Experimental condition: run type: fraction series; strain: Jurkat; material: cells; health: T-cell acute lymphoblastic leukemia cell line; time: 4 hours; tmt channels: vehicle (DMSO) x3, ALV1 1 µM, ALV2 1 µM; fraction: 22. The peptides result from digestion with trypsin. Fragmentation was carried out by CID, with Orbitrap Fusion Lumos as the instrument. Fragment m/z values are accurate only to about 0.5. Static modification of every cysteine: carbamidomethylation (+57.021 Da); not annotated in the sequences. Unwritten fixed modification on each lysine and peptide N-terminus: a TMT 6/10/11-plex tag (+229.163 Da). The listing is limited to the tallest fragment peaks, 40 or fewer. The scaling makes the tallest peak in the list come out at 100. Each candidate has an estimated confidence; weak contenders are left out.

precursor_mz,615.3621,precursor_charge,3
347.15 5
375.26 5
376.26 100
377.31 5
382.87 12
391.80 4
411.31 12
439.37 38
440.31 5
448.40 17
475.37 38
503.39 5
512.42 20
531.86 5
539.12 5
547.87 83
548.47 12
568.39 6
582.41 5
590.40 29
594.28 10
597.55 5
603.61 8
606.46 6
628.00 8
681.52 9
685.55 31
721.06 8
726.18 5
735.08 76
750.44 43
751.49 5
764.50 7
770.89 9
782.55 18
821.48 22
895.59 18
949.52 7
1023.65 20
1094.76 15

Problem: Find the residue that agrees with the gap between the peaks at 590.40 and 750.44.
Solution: Gap: 160.04 | Match: cysteine (C) with carbamidomethylation | Residue mass: 160.03

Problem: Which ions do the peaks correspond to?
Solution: y1 = 376.26; y2 = 475.37; y3 = 590.40; y4 = 750.44; y5 = 821.48; y5²⁺ = 411.31; y6 = 949.52; y7²⁺ = 531.86; y8²⁺ = 582.41; b3 = 568.39; b4 = 681.52; b5 = 782.55; b5²⁺ = 391.80; b6 = 895.59; b6²⁺ = 448.40; b7 = 1023.65; b7²⁺ = 512.42; b8 = 1094.76; b8²⁺ = 547.87; b9²⁺ = 628.00; b10²⁺ = 685.55; b11²⁺ = 735.08; b5-H2O = 764.50; b6-H2O²⁺ = 439.37; b7-H2O²⁺ = 503.39; b8-H2O²⁺ = 539.12; y1 M+1 = 377.31; y4 M+1 = 751.49

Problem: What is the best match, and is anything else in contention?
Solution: PLQLTLQACDVK
Match confidence: 99%
Not ruled out: nothing close

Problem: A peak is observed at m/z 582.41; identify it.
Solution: The annotation at m/z 582.41 is y8²⁺, which stands for the last 8 residues (TLQACDVK), charge 2+.

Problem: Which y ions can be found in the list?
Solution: y1, y2, y3, y4, y5, y6, y7 and y8.

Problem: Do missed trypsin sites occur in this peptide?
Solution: Count: 0.

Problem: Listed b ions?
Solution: b3, b4, b5, b6, b7, b8, b9, b10 and b11.